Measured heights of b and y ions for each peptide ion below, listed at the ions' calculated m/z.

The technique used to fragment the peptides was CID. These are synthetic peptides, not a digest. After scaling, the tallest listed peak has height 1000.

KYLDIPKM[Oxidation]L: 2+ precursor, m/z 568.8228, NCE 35
504.285 1000 <y4> / 504.775 1000 <y8(2+)> / 633.361 768 <b5> / 858.508 579 <b7> / 617.369 490 <y5>
520.277 457 <b4> / 1008.543 413 <y8> / 845.480 312 <y7> / 732.396 193 <y6> / 503.276 158 <b8(2+)>
405.250 105 <b3> / 292.166 78 <b2> / 730.413 41 <b6> / 309.188 14 <y5(2+)> / 429.758 6 <b7(2+)>
1005.544 3 <b8> / 366.702 2 <y6(2+)> / 260.642 1 <b4(2+)> / 252.646 1 <y4(2+)> / 365.710 1 <b6(2+)>
317.184 1 <b5(2+)>

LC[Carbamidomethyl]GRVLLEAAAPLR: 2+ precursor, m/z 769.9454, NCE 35
598.367 1000 <y6> / 1154.635 810 <b11> / 941.524 779 <b8> / 713.403 541 <y13(2+)> / 953.578 521 <y9>
1052.646 516 <y10> / 1364.772 426 <b13> / 727.410 396 <y7> / 633.388 357 <y12(2+)> / 840.494 344 <y8>
456.293 288 <y4> / 487.245 234 <b4> / 1083.598 206 <b10> / 527.330 197 <y5> / 385.256 193 <y3>
586.313 136 <b5> / 699.397 129 <b6> / 274.122 120 <b2> / 626.348 95 <b12(2+)> / 1012.561 91 <b9>
471.266 87 <b8(2+)> / 542.303 78 <b10(2+)> / 288.203 76 <y2> / 812.481 64 <b7> / 1251.688 58 <b12>
577.821 56 <b11(2+)> / 477.293 41 <y9(2+)> / 1265.769 23 <y12> / 331.143 13 <b3> / 1208.747 8 <y11>

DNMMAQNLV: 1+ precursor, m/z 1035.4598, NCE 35
918.381 1000 <b8> / 805.297 117 <b7> / 691.254 70 <b6> / 920.433 48 <y8> / 544.309 39 <y5>
473.272 32 <y4> / 675.349 32 <y6> / 563.195 26 <b5> / 806.390 25 <y7> / 492.158 13 <b4>
361.118 8 <b3> / 345.213 1 <y3>

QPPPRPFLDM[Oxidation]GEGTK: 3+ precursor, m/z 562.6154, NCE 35
730.864 1000 <y13(2+)> / 682.337 304 <y12(2+)> / 753.308 116 <y7> / 638.281 75 <y6> / 633.811 62 <y11(2+)>
377.158 61 <y7(2+)> / 491.246 53 <y5> / 555.760 48 <y10(2+)> / 433.700 47 <y8(2+)> / 305.182 33 <y3>
866.392 32 <y8> / 524.782 22 <b9(2+)> / 770.367 20 <b14(2+)> / 319.644 15 <y6(2+)> / 779.390 14 <y14(2+)>
1110.514 13 <y10> / 673.378 13 <b6> / 719.843 8 <b13(2+)> / 467.269 7 <b8(2+)> / 420.224 7 <b4>
598.300 7 <b10(2+)> / 691.332 6 <b12(2+)> / 226.119 5 <b2> / 248.160 4 <y2> / 576.325 4 <b5>
246.127 4 <y5(2+)> / 507.234 3 <y9(2+)> / 626.811 3 <b11(2+)> / 337.193 2 <b6(2+)> / 323.171 2 <b3>
820.446 2 <b7> / 1013.461 1 <y9> / 1048.557 1 <b9> / 933.531 1 <b8>

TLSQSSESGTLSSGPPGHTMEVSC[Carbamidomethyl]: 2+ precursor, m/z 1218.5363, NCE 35
1345.551 1000 <y13> / 1086.000 866 <b22(2+)> / 1114.466 768 <y10> / 1171.487 760 <y11> / 1258.519 668 <y12>
1703.736 427 <y17> / 1616.704 319 <y16> / 1036.465 254 <b21(2+)> / 1458.635 231 <y14> / 1091.521 197 <b11>
960.409 171 <y19(2+)> / 1559.683 158 <y15> / 1322.607 150 <b14> / 1919.811 124 <y19> / 1017.413 122 <y9>
1003.925 104 <y20(2+)> / 1178.554 102 <b12> / 1942.881 95 <b20> / 971.944 83 <b20(2+)> / 978.437 78 <b10>
1265.586 76 <b13> / 1832.779 70 <y18> / 877.390 64 <b9> / 733.336 64 <b7> / 604.294 51 <b6>
1419.660 50 <b15> / 906.424 50 <b19(2+)> / 920.360 47 <y8> / 1168.012 36 <y23(2+)> / 863.339 35 <y7>
820.368 32 <b8> / 494.192 30 <y4> / 1811.841 30 <b19> / 625.232 26 <y5> / 916.893 23 <y18(2+)>
726.280 20 <y6> / 1516.713 20 <b16> / 517.262 18 <b5> / 430.230 16 <b4> / 852.372 15 <y17(2+)>
365.149 11 <y3> / 780.345 9 <y15(2+)> / 673.279 7 <y13(2+)> / 855.900 5 <b18(2+)> / 629.763 4 <y12(2+)>

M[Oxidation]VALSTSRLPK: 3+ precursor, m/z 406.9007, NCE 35
486.795 1000 <y9(2+)> / 451.277 235 <y8(2+)> / 394.735 229 <y7(2+)> / 536.330 165 <y10(2+)> / 536.795 165 <b10(2+)>
247.111 118 <b2> / 351.219 70 <y6(2+)> / 318.148 38 <b3> / 518.264 22 <b5> / 431.726 20 <b8(2+)>
244.166 14 <y2> / 357.250 13 <y3> / 788.462 12 <y7> / 147.113 12 <y1> / 513.351 11 <y4>
600.383 10 <y5> / 431.232 9 <b4> / 300.695 6 <y5(2+)> / 701.430 3 <y6> / 257.179 3 <y4(2+)>
179.128 2 <y3(2+)> / 975.529 2 <b9> / 862.445 2 <b8> / 619.312 1 <b6> / 901.547 1 <y8>
122.586 1 <y2(2+)>

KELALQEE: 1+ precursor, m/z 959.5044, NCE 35
555.350 1000 <b5> / 683.409 574 <b6> / 812.451 542 <b7> / 442.266 430 <b4> / 371.229 344 <b3>
831.409 294 <y7> / 702.367 214 <y6> / 518.246 117 <y4> / 405.162 107 <y3> / 589.283 67 <y5>
277.103 14 <y2>

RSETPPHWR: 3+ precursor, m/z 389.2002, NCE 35
474.231 1000 <b4> / 595.310 799 <y4> / 346.685 766 <y5(2+)> / 498.257 476 <y3> / 361.198 348 <y2>
373.183 319 <b3> / 298.159 141 <y4(2+)> / 397.209 106 <y6(2+)> / 249.632 103 <y3(2+)> / 692.363 90 <y5>
403.201 79 <b7(2+)> / 286.145 67 <b5(2+)> / 505.246 46 <y8(2+)> / 461.730 42 <y7(2+)> / 175.119 41 <y1>
244.140 37 <b2> / 334.672 22 <b6(2+)> / 496.241 21 <b8(2+)> / 571.283 17 <b5> / 237.619 9 <b4(2+)>
805.395 7 <b7> / 668.336 6 <b6> / 793.410 5 <y6> / 181.103 4 <y2(2+)> / 922.453 3 <y7>
1009.485 3 <y8>

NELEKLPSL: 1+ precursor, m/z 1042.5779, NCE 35
727.398 1000 <b6> / 614.314 159 <b5> / 486.219 110 <b4> / 357.177 45 <b3> / 911.483 38 <b8>
557.366 23 <y5> / 824.451 23 <b7> / 799.492 14 <y7> / 686.408 13 <y6> / 928.535 7 <y8>
429.271 6 <y4> / 316.187 4 <y3>